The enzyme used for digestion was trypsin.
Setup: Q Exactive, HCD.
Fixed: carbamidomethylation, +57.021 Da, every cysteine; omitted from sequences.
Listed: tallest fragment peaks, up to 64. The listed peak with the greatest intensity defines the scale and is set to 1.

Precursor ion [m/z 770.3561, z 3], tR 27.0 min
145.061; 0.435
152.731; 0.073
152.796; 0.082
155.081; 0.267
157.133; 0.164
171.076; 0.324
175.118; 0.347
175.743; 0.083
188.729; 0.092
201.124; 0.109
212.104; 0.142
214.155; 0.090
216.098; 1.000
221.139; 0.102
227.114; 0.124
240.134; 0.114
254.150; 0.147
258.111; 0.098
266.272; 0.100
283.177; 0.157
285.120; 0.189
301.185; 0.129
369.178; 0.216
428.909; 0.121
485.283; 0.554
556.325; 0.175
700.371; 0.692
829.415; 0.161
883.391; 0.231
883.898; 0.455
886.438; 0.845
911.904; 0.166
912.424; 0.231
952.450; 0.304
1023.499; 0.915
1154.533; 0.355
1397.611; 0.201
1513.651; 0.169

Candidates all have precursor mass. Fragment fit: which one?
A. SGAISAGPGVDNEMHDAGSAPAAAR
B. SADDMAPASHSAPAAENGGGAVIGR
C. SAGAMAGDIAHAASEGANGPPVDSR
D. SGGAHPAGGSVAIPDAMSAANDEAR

Answer: A
The matched b and y ions number 13 for A, 1 for B, 3 for C and 2 for D.

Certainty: 99%
Fragment assignments:
145.06: b2
155.08: internal GP
175.12: y1
201.12: internal IS
212.10: internal GPG
216.10: b3
240.13: internal APA
254.15: internal PGV
369.18: internal PGVD
485.28: y5
556.33: y6
700.37: y8
883.39: y18++
883.90: y18++ isotope
886.44: y10
911.90: y19++
912.42: b11
1023.50: y11
1154.53: y12
1397.61: y14